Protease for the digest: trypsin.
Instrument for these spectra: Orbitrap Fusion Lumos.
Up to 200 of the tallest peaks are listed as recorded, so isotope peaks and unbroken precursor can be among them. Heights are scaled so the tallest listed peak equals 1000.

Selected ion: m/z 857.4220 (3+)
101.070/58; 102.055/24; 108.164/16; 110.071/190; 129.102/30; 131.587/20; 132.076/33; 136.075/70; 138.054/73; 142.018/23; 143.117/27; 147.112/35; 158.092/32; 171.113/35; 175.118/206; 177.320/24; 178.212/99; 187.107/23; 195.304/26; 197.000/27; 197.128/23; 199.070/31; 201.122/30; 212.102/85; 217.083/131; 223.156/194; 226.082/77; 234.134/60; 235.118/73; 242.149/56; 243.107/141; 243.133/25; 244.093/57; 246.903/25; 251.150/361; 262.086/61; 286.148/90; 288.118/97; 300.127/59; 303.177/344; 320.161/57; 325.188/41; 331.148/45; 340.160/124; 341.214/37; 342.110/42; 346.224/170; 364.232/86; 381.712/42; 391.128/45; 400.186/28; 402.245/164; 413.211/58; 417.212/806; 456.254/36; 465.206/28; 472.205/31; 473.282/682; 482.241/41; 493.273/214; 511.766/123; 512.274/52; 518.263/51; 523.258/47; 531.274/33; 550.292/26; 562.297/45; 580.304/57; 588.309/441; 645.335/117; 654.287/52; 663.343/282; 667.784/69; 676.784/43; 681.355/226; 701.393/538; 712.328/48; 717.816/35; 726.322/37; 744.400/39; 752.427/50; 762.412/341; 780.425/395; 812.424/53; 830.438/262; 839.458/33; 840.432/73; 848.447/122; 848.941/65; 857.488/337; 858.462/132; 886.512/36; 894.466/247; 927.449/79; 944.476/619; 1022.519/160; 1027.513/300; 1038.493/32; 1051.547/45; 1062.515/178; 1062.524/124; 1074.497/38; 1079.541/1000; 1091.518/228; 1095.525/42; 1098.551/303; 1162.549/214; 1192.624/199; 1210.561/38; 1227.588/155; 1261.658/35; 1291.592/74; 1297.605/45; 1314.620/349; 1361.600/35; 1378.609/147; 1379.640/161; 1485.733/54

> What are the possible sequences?
- HLLESTVNQGLSEAM(+15.99)NELDAVQR - 99%

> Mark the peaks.
mz,ion
101.070,imm Q
102.055,imm E
110.071,imm H
143.117,GL-CO internal
158.092,y1-NH3+
171.113,GL internal
175.118,y1+
199.070,ES-H2O internal
201.122,TV internal
217.083,ES internal
223.156,a2+
226.082,NE-H2O internal
243.107,NQ internal
243.133,LE internal
244.093,NE internal
251.150,b2+
262.086,M(+15.99)N internal
286.148,y2-NH3+
288.118,SEA internal
300.127,NQG internal
303.177,y2+
346.224,b3-H2O+
364.232,b3+
381.712,b7-H2O++
391.128,M(+15.99)NE internal
402.245,y3+
413.211,NQGL internal
456.254,y4-NH3+
472.205,NELD internal
473.282,y4+
493.273,b4+
511.766,b9++
531.274,b10-H2O++
562.297,b5-H2O+
580.304,b5+
588.309,y5+
663.343,b6-H2O+
681.355,b6+
701.393,y6+
752.427,a7+
762.412,b7-H2O+
780.425,b7+
812.424,y7-H2O+
830.438,y7+
894.466,b8+
927.449,y8-NH3+
944.476,y8+
1022.519,b9+
1027.513,y9-CH4SO+
1051.547,a10+
1062.524,b10-NH3+
1079.541,b10+
1091.518,y9+
1098.551,y10-CH4SO+
1162.549,y10+
1192.624,b11+
1227.588,y11-CH4SO+
1261.658,b12-H2O+
1291.592,y11+
1314.620,y12-CH4SO+
1361.600,y12-NH3+

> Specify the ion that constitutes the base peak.
It is b10+ at m/z 1079.541: the first 10 residues (HLLESTVNQG), charge 1+.

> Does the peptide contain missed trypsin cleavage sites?
None present.